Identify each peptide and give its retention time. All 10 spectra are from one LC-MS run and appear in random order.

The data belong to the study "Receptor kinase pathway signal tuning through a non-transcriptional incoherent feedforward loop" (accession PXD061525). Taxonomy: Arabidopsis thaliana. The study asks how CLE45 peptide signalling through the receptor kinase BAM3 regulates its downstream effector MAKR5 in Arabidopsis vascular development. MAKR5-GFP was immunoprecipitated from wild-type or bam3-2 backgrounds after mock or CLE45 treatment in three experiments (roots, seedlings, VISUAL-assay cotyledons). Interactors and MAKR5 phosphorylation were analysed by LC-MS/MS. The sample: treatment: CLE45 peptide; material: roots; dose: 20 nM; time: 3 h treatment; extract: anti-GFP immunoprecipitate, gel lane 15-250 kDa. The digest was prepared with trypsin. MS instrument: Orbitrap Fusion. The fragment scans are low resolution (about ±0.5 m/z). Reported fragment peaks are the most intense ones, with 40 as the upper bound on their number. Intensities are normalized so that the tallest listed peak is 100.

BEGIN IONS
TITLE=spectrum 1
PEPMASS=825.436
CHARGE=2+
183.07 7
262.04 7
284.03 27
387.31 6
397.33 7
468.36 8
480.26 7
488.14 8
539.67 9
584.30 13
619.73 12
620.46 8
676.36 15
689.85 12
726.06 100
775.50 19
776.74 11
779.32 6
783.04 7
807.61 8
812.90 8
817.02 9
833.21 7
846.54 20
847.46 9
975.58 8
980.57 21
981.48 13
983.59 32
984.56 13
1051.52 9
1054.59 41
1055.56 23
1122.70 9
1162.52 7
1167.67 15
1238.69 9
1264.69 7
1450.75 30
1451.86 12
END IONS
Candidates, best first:
#1 AQPDAIAHASAEIISR - 0.99
Explained peaks: 262.04 (y2); 775.50 (y7); 846.54 (y8); 983.59 (y9); 1054.59 (y10); 1167.67 (y11); 584.30 (y11²⁺); 1238.69 (y12); 619.73 (y12²⁺); 1450.75 (y14); 726.06 (y14²⁺); 1162.52 (b12); 183.07 (b2-NH3); 847.46 (y8 isotope); 984.56 (y9 isotope); 1055.56 (y10 isotope); 1451.86 (y14 isotope)
RT (min): 39.3

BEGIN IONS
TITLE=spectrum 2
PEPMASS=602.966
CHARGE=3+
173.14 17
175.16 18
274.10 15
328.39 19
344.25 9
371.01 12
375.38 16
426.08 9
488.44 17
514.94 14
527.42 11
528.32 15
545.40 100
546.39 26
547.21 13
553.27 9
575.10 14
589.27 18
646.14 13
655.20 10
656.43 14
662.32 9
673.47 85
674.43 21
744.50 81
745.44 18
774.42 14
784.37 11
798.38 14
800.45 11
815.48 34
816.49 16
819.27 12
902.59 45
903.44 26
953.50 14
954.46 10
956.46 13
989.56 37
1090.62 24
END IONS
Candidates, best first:
#1 ATEEGTQTSSAAQGLTVR - 0.99
Explained peaks: 175.16 (y1); 375.38 (y3); 488.44 (y4); 545.40 (y5); 673.47 (y6); 744.50 (y7); 815.48 (y8); 902.59 (y9); 989.56 (y10); 1090.62 (y11); 173.14 (b2); 589.27 (b6); 527.42 (y5-H2O); 528.32 (y5-NH3); 656.43 (y6-NH3); 800.45 (b8-H2O); 274.10 (y2 or a3); 546.39 (y5 isotope); 674.43 (y6 isotope); 745.44 (y7 isotope); 816.49 (y8 isotope); 903.44 (y9 isotope)
RT (min): 32.1

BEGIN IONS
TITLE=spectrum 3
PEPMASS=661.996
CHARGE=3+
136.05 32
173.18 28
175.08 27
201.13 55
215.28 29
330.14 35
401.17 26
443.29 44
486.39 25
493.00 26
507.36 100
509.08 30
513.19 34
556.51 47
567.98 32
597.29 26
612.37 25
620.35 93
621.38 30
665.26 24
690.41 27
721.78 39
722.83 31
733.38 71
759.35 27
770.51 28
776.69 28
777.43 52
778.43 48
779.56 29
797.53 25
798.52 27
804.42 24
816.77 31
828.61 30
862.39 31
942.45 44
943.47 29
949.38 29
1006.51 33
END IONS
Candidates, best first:
#1 AEEALTISYGSELIGM[Oxidation]QR - 0.99
Explained peaks: 175.08 (y1); 507.36 (y4); 620.35 (y5); 733.38 (y6); 862.39 (y7); 949.38 (y8); 1006.51 (y9); 201.13 (b2); 330.14 (b3); 401.17 (b4); 597.29 (b6-H2O); 173.18 (a2); 759.35 (b15-H2O²⁺ or b15-NH3²⁺); 136.05 (imm(Y)); 621.38 (y5 isotope)
RT (min): 48.2

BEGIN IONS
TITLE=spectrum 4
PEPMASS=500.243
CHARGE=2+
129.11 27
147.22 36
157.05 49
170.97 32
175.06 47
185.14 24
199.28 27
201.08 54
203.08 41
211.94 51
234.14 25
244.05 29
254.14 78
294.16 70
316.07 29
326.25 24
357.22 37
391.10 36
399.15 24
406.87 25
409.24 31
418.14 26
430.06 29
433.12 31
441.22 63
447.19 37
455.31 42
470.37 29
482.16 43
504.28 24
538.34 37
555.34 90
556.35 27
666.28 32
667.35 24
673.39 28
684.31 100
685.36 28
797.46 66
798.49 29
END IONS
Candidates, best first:
#1 SDIENFFK - 0.99
Explained peaks: 147.22 (y1); 294.16 (y2); 441.22 (y3); 555.34 (y4); 684.31 (y5); 797.46 (y6); 399.15 (y6²⁺); 203.08 (b2); 316.07 (b3); 129.11 (y1-H2O); 185.14 (b2-H2O); 175.06 (a2); 556.35 (y4 isotope); 685.36 (y5 isotope); 798.49 (y6 isotope)
RT (min): 46.3

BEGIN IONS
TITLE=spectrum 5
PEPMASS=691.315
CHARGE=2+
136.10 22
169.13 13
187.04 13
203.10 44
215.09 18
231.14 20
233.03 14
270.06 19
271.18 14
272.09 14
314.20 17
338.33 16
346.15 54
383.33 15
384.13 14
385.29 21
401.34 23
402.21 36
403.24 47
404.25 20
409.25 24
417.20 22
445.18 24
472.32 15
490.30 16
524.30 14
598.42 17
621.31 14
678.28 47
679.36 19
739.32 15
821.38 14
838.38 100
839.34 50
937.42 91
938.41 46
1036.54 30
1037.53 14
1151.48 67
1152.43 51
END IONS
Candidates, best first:
#1 MVDVVC[Carbamidomethyl]GPDAYR - 0.99
Explained peaks: 338.33 (y2); 409.25 (y3); 524.30 (y4); 621.31 (y5); 678.28 (y6); 838.38 (y7); 937.42 (y8); 1036.54 (y9); 1151.48 (y10); 231.14 (b2); 346.15 (b3); 445.18 (b4); 821.38 (y7-NH3); 203.10 (a2); 417.20 (a4); 136.10 (imm(Y)); 679.36 (y6 isotope); 839.34 (y7 isotope); 938.41 (y8 isotope); 1037.53 (y9 isotope); 1152.43 (y10 isotope)
RT (min): 38.6

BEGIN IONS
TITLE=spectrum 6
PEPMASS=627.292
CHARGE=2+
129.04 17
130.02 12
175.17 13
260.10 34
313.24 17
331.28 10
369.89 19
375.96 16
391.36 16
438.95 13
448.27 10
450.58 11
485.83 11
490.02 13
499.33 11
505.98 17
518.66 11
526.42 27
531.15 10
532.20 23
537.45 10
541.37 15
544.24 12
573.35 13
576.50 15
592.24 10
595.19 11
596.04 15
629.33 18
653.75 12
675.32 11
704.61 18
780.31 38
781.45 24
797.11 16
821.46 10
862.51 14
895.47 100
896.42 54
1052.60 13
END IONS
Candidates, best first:
#1 SDGVDGGESFKR - 0.99
Explained peaks: 537.45 (y4); 780.31 (y7); 895.47 (y8); 448.27 (y8²⁺); 526.42 (y10²⁺); 260.10 (b3); 531.15 (b6); 331.28 (a4); 175.17 (y1 or a2); 781.45 (y7 isotope); 896.42 (y8 isotope)
RT (min): 27.5

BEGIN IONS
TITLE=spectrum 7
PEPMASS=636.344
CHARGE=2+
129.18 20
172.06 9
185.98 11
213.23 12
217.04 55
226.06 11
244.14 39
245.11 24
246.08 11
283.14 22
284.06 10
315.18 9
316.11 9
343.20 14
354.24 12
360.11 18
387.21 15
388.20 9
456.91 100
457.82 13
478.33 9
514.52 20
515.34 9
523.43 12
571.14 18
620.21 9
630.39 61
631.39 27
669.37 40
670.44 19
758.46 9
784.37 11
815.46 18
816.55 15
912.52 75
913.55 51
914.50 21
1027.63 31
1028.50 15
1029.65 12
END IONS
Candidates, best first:
#1 MLDPGKPAFAPK - 0.99
Explained peaks: 244.14 (y2); 315.18 (y3); 630.39 (y6); 758.46 (y7); 815.46 (y8); 912.52 (y9); 456.91 (y9²⁺); 1027.63 (y10); 245.11 (b2); 360.11 (b3); 129.18 (y1-H2O); 226.06 (y2-H2O); 217.04 (a2); 631.39 (y6 isotope); 913.55 (y9 isotope)
RT (min): 35.7

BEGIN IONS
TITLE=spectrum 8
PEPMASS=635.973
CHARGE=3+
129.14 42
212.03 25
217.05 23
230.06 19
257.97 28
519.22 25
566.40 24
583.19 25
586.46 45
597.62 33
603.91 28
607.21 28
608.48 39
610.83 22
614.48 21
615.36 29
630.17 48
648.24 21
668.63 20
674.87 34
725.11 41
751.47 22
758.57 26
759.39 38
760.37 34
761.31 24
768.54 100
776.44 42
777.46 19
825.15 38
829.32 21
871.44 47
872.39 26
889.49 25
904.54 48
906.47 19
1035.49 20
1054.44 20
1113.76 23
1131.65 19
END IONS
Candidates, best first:
#1 QEISTTDNIKQEGGEEK - 0.99
Explained peaks: 519.22 (y5); 648.24 (y6); 776.44 (y7); 904.54 (y8); 1131.65 (y10); 725.11 (y13²⁺); 768.54 (y14²⁺); 825.15 (y15²⁺); 751.47 (b14²⁺); 129.14 (y1-H2O); 759.39 (y7-NH3 or y14-H2O²⁺); 871.44 (b16-H2O²⁺ or b8-H2O); 889.49 (b8 or y16²⁺); 777.46 (y7 isotope)
RT (min): 27.5

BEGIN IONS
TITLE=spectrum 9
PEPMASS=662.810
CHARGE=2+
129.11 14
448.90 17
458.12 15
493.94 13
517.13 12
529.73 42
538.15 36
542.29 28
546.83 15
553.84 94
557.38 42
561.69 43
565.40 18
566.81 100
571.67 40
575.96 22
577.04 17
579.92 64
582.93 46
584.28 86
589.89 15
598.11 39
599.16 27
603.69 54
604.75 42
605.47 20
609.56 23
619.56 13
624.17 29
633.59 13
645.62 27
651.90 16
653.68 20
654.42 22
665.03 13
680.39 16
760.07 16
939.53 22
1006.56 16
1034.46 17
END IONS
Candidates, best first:
#1 SGENEKDYINR - 0.95
Explained peaks: 565.40 (y4); 680.39 (y5); 619.56 (y10²⁺); 517.13 (b5); 760.07 (b7); 575.96 (b10²⁺); 1034.46 (y8-NH3); 653.68 (prec-H2O²⁺)
RT (min): 27.0

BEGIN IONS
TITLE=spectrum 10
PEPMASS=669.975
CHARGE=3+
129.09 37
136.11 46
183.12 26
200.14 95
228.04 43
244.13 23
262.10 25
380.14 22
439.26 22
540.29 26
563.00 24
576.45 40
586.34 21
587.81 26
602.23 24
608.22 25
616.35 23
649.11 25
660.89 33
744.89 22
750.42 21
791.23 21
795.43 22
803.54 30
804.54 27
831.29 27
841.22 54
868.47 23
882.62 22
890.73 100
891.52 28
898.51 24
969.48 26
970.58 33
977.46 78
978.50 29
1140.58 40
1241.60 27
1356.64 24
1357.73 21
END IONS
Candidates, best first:
#1 NLTC[Carbamidomethyl]YDTYSSGGLWDKK - 0.98
Explained peaks: 576.45 (y4); 803.54 (y7); 977.46 (y9); 1140.58 (y10); 1241.60 (y11); 1356.64 (y12); 228.04 (b2); 868.47 (b7); 129.09 (y1-H2O); 831.29 (y14-H2O²⁺); 750.42 (b6-NH3); 200.14 (a2); 890.73 (y15²⁺ or y8); 136.11 (imm(Y)); 978.50 (y9 isotope); 1357.73 (y12 isotope)
RT (min): 42.5